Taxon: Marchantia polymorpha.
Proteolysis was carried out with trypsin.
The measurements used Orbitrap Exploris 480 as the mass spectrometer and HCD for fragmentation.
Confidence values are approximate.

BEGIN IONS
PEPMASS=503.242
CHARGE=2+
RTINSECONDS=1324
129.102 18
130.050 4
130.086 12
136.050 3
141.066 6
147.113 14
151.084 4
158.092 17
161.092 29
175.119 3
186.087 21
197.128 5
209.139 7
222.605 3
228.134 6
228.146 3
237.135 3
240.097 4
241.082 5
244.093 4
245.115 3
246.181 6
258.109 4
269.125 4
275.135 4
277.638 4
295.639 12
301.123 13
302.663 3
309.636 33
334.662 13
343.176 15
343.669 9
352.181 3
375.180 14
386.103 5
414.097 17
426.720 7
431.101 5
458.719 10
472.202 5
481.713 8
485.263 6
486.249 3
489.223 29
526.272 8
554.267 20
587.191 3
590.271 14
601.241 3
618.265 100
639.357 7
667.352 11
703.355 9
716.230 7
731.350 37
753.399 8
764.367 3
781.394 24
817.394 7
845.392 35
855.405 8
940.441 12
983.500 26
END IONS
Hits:
- RAM(+15.99)NEINAA, 0.99
Mods: oxidation on M3 | Theoretical neutral mass: 1004.4709 Da | Explained intensity: 61% | Backbone bonds with an ion: 7 of 8
Assigned peaks:
internal NA-CO 158.09
y2 161.09
internal NA 186.09
internal IN 228.13
b2 228.15
internal NE 244.09
b4(2+) 245.12
y3-NH3 258.11
y3 275.14
b5-NH3(2+) 301.12
b5(2+) 309.64
b3 375.18
b8(2+) 458.72
b4-NH3 472.20
b4 489.22
b5-CH4SO 554.27
a5 590.27
b5-NH3 601.24
b5 618.27
b6-CH4SO 667.35
a6 703.36
b6 731.35
b7-CH4SO 781.39
a7 817.39
b7 845.39